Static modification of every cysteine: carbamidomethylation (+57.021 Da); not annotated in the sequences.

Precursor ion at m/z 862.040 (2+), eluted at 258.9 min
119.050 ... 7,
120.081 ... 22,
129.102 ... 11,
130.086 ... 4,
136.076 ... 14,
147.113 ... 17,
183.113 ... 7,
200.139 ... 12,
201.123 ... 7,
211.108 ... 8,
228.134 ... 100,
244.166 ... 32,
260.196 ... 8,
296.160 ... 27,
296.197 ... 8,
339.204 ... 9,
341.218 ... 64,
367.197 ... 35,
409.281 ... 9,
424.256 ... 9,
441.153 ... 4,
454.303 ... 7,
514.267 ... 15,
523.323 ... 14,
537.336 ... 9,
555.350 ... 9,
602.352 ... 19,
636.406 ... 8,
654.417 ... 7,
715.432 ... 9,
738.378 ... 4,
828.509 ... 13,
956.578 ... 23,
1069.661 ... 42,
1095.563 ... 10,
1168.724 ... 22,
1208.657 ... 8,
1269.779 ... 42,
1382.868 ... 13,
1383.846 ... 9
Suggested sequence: LNLLTVIQLLNEVLK
ID confidence: secure
Modifications: none; Chemical formula: C80H143N19O22; Theoretical neutral mass: 1722.0655 Da; Matched intensity: 64%; Cleavages seen: 10 of 14; Measured neutral mass: 1722.065 Da
Peak identities: 129.102 = y1-H2O; 130.086 = y1-NH3; 147.113 = y1; 183.113 = internal TV-H2O; 200.139 = a2; 201.123 = internal TV; 211.108 = b2-NH3; 228.134 = b2; 260.196 = y2; 341.218 = b3; 454.303 = b4; 537.336 = b5-H2O; 555.350 = b5; 602.352 = y5; 636.406 = b6-H2O; 654.417 = b6; 715.432 = y6; 956.578 = y8; 1069.661 = y9; 1168.724 = y10; 1269.779 = y11; 1382.868 = y12

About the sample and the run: The sample was obtained from Homo sapiens. The sample: material: cell line; strain: TOV112DR. Proteins were subjected to digestion with trypsin. Fragment ions were generated by HCD.